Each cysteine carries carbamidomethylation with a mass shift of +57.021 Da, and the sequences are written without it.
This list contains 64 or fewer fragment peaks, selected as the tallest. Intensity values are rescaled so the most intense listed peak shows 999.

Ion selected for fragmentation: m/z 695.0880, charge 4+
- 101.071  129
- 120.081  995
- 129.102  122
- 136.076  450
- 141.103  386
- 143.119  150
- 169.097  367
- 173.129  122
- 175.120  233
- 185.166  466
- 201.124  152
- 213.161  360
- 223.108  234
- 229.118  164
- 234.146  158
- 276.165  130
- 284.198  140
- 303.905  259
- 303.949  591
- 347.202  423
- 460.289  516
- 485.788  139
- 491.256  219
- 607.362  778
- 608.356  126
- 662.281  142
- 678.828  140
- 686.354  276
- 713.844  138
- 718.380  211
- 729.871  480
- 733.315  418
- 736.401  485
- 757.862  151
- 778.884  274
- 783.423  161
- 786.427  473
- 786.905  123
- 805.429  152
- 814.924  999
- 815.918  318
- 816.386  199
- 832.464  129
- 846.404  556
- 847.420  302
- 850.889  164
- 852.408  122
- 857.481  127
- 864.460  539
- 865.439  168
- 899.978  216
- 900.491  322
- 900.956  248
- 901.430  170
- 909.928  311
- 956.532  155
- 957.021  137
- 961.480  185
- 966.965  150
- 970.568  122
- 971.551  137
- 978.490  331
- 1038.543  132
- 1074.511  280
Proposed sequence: APSYGAGELLDFSLADAVNQEFLATR, carrying a sodium ion in place of a proton (+21.982 Da) at an undetermined site
Probability correct: 90%
Taxon: Mus musculus
Fragment ions: immonium Q at 101.071, immonium F at 120.081, immonium Y at 136.076, a2 at 141.103, b2 at 169.097, int SL-28 at 173.129, y1 at 175.120, int SL at 201.124, int LD at 229.118, y2 at 276.165, y3 at 347.202, y4 at 460.289, y5 at 607.362, y12^2 at 678.828, y6-18 at 718.380, b8 at 733.315, y6 at 736.401, y14^2 at 778.884, b9 at 846.404, y7-17 at 847.420, y15^2 at 852.408, y7 at 864.460, y16-17^2 at 901.430, y16^2 at 909.928, y8-17 at 961.480, y8 at 978.490, b11 at 1074.511

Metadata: This one is from Mus musculus. Experimental condition: genotype: wild type; health: healthy. Digestion: trypsin. Spectra were recorded on Q Exactive HF-X using HCD fragmentation.